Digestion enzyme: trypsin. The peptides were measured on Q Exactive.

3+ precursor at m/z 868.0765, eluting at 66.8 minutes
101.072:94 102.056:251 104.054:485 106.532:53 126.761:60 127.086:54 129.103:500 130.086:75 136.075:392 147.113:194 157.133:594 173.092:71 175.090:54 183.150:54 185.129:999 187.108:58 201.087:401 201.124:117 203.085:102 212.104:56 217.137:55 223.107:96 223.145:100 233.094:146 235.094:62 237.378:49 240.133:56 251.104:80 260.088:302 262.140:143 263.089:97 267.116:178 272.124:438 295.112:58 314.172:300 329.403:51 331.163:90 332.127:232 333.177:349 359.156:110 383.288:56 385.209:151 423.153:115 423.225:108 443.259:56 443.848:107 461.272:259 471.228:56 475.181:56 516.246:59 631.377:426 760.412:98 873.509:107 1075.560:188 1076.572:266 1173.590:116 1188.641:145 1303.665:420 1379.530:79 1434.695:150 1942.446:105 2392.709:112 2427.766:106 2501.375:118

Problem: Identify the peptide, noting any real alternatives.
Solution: LAEAMMYSGDVMDLSDIEGIKADK (very strong)

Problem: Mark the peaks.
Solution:
m/z 147.113: y1
m/z 262.140: y2
m/z 333.177: y3
m/z 461.272: y4
m/z 631.377: y6
m/z 760.412: y7
m/z 873.509: y8
m/z 1075.560: y10
m/z 1188.641: y11
m/z 1303.665: y12
m/z 1434.695: y13
m/z 185.129: b2
m/z 314.172: b3
m/z 385.209: b4
m/z 516.246: b5
m/z 129.103: y1-H2O
m/z 130.086: y1-NH3
m/z 443.259: y4-H2O
m/z 157.133: a2
m/z 173.092: AE-CO internal
m/z 175.090: AM-CO internal
m/z 201.087: AE internal
m/z 201.124: LS internal
m/z 203.085: AM internal
m/z 223.107: YS-CO internal
m/z 235.094: MM-CO internal
m/z 251.104: YS internal
m/z 260.088: SGD internal
m/z 263.089: MM internal
m/z 267.116: MY-CO internal
m/z 272.124: AEA internal
m/z 295.112: MY internal
m/z 332.127: EAM internal
m/z 359.156: SGDV internal
m/z 423.153: YSGD internal
m/z 102.056: immonium E
m/z 104.054: immonium M
m/z 136.075: immonium Y

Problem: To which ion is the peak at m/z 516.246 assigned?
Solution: The m/z 516.246 peak is b5, meaning the first 5 residues (LAEAM), charge 1+.

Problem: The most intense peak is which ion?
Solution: It is b2 at m/z 185.129: the first 2 residues (LA), charge 1+.

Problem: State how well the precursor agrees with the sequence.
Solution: The calculated m/z comes out at 868.0744, for an error of +2.5 ppm.

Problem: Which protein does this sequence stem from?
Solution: thymidine phosphorylase (FUT82_12420, A0AAE6IV10, Treponema phagedenis), residues 58 to 81.